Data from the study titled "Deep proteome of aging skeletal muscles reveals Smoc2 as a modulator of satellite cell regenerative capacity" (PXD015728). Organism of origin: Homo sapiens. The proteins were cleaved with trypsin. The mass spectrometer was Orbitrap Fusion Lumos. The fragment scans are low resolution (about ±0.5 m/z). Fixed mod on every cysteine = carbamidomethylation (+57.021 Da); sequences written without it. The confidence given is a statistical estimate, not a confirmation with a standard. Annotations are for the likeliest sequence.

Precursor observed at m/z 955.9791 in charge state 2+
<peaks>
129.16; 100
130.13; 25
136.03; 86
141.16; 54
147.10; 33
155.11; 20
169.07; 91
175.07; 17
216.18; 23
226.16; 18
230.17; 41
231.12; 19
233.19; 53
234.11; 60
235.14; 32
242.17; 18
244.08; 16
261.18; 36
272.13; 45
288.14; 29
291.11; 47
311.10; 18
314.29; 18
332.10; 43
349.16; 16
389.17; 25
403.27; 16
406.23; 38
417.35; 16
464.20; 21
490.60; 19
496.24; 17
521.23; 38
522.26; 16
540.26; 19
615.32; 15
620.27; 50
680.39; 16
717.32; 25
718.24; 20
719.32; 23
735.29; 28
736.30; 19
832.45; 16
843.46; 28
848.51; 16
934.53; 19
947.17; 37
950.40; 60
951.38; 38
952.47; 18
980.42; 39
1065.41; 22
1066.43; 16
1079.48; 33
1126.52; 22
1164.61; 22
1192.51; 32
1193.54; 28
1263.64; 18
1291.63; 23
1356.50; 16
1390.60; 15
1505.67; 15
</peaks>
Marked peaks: 147.10 (y1+ +K), 234.11 (y2+ +S), 291.11 (y3+ +G), 406.23 (y4+ +D), 521.23 (y5+ +D), 620.27 (y6+ +V), 719.32 (y7+ +V), 832.45 (y8+ +I), 272.13 (b2+ +RD), 980.42 (b8+), 1079.48 (b9+ +V), 540.26 (b9++), 1192.51 (b10+ +I), 1291.63 (b11+ +V), 1390.60 (b12+ +V), 1505.67 (b13+ +D), 216.18 (y2-H2O+), 389.17 (y4-NH3+), 244.08 (a2+), 1164.61 (a10+), 1263.64 (a11+), 129.16 (a1+ or y1-H2O+), 947.17 (p-H2O++), 136.03 (Imm-Y), 522.26 (y5+ isotope), 1193.54 (b10+ isotope)
Putative peptide: RDPAFTYEVIVVDDGSK
Certainty: confident, 99%
Other possibilities: none
Elemental formula: C85H131N21O29
Mass error: +0.8 ppm
Intensity explained: 47%
Backbone bonds with an ion: 10 of 16
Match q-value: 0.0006
From protein: Dolichyl-phosphate beta-glucosyltransferase (ALG5, Q9Y673)
Protein positions: 97-113
Order taken from the database: R1-D2, P3-E8